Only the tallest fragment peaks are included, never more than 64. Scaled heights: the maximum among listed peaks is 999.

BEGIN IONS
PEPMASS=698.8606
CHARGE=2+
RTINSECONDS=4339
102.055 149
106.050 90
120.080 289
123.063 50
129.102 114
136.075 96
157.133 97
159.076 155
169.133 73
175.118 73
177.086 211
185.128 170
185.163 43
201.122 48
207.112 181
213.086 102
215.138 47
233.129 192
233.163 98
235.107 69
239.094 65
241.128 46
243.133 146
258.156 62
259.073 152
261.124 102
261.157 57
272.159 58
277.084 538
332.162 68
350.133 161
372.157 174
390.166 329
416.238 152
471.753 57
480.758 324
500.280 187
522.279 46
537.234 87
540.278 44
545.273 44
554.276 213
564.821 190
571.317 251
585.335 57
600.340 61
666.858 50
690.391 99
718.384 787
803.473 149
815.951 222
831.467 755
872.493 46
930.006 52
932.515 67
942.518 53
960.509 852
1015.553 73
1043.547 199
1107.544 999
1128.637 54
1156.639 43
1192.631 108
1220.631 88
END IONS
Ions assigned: 106.050 y1 +S, 177.086 y2 +A, 258.156 b2 +TR, 500.280 b4 +IE, 571.317 b5 +A, 718.384 b6 +F, 831.467 b7 +L, 416.238 b7++, 960.509 b8 +E, 480.758 b8++, 1107.544 b9 +M(ox), 554.276 b9++, 1220.631 b10 +I, 159.076 y2-H2O, 272.159 y3-H2O, 241.128 b2-NH3, 471.753 b8-H2O++, 1043.547 b9-CH4SO, 545.273 b9-H2O++, 690.391 a6, 803.473 a7, 932.515 a8, 1192.631 a10, 666.858 prec-CH4SO++, 157.133 int. IA-CO, 185.128 int. IA, 215.138 int. IE-CO, 233.129 int. M(ox)I-CO, 233.163 int. FL-CO, 243.133 int. IE, 259.073 int. EM(ox)-H2O, 261.124 int. M(ox)I, 261.157 int. FL, 277.084 int. EM(ox), 332.162 int. M(ox)IA, 372.157 int. LEM(ox)-H2O, 390.166 int. LEM(ox), 537.234 int. FLEM(ox), 102.055 E immonium, 120.080 F immonium
Suggested sequence: TRIEAFLEM(ox)IAS (0.99)
Modifications: oxidation on M9
Chemical formula: C61H101N15O20S
Calculated mass: 1395.7068 Da
Error: -0.1 ppm
Bonds covered: 9 of 11
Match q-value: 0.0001
Neutral mass: 1395.707 Da
Stretches of unproven order: T1-R2, I3-E4

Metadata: Organism of origin: Moorella thermoacetica ATCC 39073. Sample details: strain: ATCC 39073; material: spores; treatment: sporulation at 55 °C; medium: meat liver agar; extract: total spore protein extract. enzyme=trypsin. Instrument: Exactive Plus; fragmentation: HCD.